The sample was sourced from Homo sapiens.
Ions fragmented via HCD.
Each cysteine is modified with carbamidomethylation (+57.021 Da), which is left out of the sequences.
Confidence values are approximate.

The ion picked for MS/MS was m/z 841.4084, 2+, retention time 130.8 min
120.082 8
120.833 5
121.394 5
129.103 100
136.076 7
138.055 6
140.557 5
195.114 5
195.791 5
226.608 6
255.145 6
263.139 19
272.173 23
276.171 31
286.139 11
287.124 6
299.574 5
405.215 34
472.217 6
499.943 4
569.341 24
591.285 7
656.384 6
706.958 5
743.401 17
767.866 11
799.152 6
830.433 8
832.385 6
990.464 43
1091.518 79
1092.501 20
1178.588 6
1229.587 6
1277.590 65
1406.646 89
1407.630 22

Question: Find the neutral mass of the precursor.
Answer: Neutral mass = 2 × (m/z − 1.00728) = 1680.802 Da.

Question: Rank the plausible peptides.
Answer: FKEWTCSSSPSLPR (99%)

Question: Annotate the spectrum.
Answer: imm(F) 120.082 | y2-17 255.145 | y2 272.173 | b2 276.171 | b3 405.215 | y5 569.341 | b4 591.285 | y6 656.384 | y7 743.401 | y13(2+) 767.866 | y8 830.433 | parent-18(2+) 832.385 | y9 990.464 | y10 1091.518 | y11 1277.590 | y12 1406.646